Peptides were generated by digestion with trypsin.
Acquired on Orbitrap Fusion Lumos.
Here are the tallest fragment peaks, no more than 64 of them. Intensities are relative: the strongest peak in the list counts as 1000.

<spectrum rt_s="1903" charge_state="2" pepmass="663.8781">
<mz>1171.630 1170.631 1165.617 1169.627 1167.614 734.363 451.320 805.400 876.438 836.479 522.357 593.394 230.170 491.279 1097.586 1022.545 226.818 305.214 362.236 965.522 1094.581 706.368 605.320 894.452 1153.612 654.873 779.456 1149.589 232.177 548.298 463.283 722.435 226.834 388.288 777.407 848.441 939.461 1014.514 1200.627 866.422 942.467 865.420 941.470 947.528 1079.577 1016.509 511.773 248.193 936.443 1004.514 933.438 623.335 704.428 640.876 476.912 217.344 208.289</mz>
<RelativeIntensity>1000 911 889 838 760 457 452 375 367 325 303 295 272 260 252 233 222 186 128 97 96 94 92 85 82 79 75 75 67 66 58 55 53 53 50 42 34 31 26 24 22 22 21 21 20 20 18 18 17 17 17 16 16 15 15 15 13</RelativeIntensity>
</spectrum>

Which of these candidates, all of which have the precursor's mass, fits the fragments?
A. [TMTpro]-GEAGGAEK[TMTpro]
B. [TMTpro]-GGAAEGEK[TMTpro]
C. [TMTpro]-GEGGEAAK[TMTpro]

C; [TMTpro]-GEGGEAAK[TMTpro].

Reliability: 0.99
Assigned peaks: y1 (451.320), y2 (522.357), y3 (593.394), y4 (722.435), y5 (779.456), y6 (836.479), y7 (965.522), b1 (362.236), b2 (491.279), b3 (548.298), b4 (605.320), b5 (734.363), b6 (805.400), b7 (876.438), y4-H2O (704.428), a2 (463.283), a5 (706.368), a6 (777.407), a7 (848.441), p-H2O++ (654.873), whole tag (305.214)